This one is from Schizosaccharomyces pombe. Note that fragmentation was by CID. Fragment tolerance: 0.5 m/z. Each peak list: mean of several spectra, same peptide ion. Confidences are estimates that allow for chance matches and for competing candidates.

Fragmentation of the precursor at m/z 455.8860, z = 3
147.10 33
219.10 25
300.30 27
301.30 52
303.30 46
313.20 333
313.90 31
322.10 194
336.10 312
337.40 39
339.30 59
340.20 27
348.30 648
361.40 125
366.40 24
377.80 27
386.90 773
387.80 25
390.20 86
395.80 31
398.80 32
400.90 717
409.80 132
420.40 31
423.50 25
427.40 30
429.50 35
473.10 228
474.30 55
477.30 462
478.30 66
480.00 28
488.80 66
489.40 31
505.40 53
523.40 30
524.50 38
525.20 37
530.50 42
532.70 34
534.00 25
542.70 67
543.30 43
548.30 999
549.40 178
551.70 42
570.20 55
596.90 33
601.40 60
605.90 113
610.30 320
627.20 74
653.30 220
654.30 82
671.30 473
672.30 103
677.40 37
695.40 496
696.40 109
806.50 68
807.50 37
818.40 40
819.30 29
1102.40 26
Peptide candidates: {"HYGDPTFASSGVK": "99%"}
PTMs: none | Chemical formula: C61H88N16O20 | Calculated monoisotopic mass: 1364.6361 Da | Explained intensity: 69% | Cleavages seen: 8 of 12 | From protein: Plasma membrane ATPase 1 (pma1, P09627) | Residues: 238-250 | Taxon: Schizosaccharomyces pombe | Stretches of unproven order: H1-D4, G11-V12
Peaks accounted for: {"y1": 147.10, "y3": 303.30, "b6(2+)": 336.10, "y7(2+)": 348.30, "y4": 390.20, "y8(2+)": 398.80, "b7-H2O(2+)": 400.90, "b7(2+)": 409.80, "b4": 473.10, "b4 M+1": 474.30, "y5": 477.30, "y5 M+1": 478.30, "b9(2+)": 488.80, "y6": 548.30, "y6 M+1": 549.40, "b5": 570.20, "y12-H2O(2+)": 605.90, "b12(2+)": 610.30, "b6-H2O": 653.30, "b6-H2O M+1": 654.30, "b6": 671.30, "b6 M+1": 672.30, "y7-H2O": 677.40, "y7": 695.40, "y7 M+1": 696.40, "b7": 818.40}